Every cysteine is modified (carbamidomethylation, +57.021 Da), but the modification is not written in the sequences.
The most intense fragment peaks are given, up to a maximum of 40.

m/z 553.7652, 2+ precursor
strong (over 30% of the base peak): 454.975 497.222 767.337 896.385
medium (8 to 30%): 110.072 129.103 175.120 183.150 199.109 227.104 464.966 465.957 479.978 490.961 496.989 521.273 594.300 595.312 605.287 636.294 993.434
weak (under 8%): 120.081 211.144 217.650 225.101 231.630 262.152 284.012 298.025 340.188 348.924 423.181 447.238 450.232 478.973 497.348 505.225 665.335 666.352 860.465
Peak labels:
175.120,y1
183.150,a2
199.109,int. PE-CO
211.144,b2
227.104,int. PE
262.152,y2
340.188,b3
450.232,y4
497.222,y9^2
521.273,y5
636.294,y6
767.337,y7
896.385,y8
993.434,y9
Peptide call: LPEMDATSSR
Confidence in the match: 99%
Alternatives: none close
Matched intensity: 53%
Protein match: C-Jun-amino-terminal kinase-interacting protein 3 (MAPK8IP3, Q9UPT6)
Organism: Homo sapiens
Neutral mass: 1105.516 Da
Order not shown by the fragments: T7-S8

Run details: The sample comes from Homo sapiens. MS2 fragmentation method: HCD.